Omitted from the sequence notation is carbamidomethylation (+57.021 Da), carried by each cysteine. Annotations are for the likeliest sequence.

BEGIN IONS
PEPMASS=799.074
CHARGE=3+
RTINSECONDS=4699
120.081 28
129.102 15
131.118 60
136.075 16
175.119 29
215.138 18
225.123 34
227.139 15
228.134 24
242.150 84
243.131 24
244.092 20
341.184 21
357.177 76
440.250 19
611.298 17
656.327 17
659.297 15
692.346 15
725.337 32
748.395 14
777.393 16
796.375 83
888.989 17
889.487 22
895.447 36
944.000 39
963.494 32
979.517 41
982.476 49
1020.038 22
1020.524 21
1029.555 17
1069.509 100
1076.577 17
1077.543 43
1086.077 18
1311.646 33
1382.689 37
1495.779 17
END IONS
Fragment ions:
725.337,y5
1311.646,y11
656.327,y11^2+
1382.689,y12
1495.779,y13
748.395,y13^2+
963.494,y17^2+
1020.038,y18^2+
1077.543,y19^2+
242.150,b2
357.177,b3
225.123,b2-NH3
136.075,immonium Y
Ranking:
1. LQDLGMELLAKSSVANCYIRN, probability 90%
Elemental formula: C102H171N29O33S2
Calculated monoisotopic mass: 2394.2036 Da
Protein: E3 ubiquitin-protein ligase TRIM37 (TRIM37, O94972)
Stretches of unproven order: L1-Q2, G5-L8, K11-N16, C17-N21

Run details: Sample origin: Homo sapiens. Sample details: extract: K-GG peptide immunoprecipitation; dose: 10 mg protein input. MS2 fragmentation method: HCD.